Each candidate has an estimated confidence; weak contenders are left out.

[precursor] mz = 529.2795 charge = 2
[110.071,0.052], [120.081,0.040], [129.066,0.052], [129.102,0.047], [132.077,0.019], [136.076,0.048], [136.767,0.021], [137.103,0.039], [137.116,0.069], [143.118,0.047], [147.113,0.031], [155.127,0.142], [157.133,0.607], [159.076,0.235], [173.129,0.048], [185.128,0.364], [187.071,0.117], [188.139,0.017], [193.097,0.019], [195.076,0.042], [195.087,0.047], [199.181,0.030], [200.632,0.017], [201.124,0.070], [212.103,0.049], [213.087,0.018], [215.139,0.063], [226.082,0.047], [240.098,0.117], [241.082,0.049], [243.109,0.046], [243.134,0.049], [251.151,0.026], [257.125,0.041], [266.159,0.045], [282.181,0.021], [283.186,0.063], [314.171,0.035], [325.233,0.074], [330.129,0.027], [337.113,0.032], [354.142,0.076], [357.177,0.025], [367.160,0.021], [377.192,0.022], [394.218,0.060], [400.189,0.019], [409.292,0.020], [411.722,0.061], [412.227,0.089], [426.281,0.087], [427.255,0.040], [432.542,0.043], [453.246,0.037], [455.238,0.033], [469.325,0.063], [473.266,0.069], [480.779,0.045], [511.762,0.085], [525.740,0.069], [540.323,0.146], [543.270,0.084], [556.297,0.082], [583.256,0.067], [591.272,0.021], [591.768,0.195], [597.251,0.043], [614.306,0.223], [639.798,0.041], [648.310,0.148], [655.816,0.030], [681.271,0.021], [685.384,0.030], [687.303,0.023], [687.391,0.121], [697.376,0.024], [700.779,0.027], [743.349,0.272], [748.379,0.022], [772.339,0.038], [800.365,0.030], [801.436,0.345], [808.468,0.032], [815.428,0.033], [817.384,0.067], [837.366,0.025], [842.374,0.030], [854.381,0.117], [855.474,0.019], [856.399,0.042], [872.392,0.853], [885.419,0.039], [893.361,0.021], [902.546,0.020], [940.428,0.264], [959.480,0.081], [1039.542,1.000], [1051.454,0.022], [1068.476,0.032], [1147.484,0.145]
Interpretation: QQNFNTGIK[+8.0142], 0.90
Error: +0.1 ppm
Bonds covered: 6 of 8
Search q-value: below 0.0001
From protein: Spectrin alpha chain, non-erythrocytic 1 (SPTAN1, Q13813)
Location: 1660-1668
Protein's organism: Homo sapiens
Fragment matches:
y1: 155.127
y3: 325.233
y4: 426.281
y5: 540.323
y6: 687.391
y7: 801.436
b2: 257.125
y1-H2O: 137.116
b2-NH3: 240.098
b3-NH3: 354.142
b7-H2O: 772.339
b8-H2O: 885.419
imm F: 120.081

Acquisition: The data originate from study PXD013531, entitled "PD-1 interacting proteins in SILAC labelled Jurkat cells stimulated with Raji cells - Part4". Sample: Homo sapiens. Recorded for this sample: strain: Jurkat T cells with heavy-labelled Raji B cells; material: PD-1-OST affinity-purified complexes from cell lysate; extract: Strep-Tactin affinity purification. Peptides were generated by digestion with trypsin. The peptides were measured on Orbitrap Fusion Lumos. Note that fragments of known charge are reported as if singly charged.